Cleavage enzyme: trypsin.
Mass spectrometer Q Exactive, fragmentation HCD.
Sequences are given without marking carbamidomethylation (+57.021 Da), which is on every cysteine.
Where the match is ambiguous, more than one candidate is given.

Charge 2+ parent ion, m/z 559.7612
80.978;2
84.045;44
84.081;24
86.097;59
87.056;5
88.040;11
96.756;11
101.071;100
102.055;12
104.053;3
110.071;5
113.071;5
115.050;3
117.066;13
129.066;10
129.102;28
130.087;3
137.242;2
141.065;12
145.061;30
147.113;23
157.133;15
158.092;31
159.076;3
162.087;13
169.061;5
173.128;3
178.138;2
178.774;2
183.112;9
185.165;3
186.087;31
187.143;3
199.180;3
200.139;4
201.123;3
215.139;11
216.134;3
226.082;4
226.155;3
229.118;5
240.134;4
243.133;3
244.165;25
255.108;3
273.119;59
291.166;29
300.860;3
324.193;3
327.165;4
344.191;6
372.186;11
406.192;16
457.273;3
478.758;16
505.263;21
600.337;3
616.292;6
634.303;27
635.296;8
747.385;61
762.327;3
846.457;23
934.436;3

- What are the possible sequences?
  1. NASDMDLQPK: 99%

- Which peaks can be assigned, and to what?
  84.045: imm(Q-NH3); 84.081: imm(K-NH3); 86.097: imm(L/I); 87.056: a1+; 88.040: imm(D); 101.071: imm(Q); 104.053: imm(M); 129.102: y1-H2O+; 130.087: y1-NH3+; 147.113: y1+; 158.092: a2+; 169.061: b2-NH3+; 186.087: b2+; 226.155: y2-H2O+; 244.165: y2+; 255.108: b3-H2O+; 273.119: b3+; 600.337: y5+

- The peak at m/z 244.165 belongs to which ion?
  At m/z 244.165: y2+, corresponding to the last 2 residues (PK), charge 1+.

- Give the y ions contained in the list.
  y1, y2 and y5.

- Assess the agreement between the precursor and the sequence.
  The calculated m/z is 559.7610, so the error is +0.4 ppm.

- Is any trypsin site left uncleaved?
  It has none.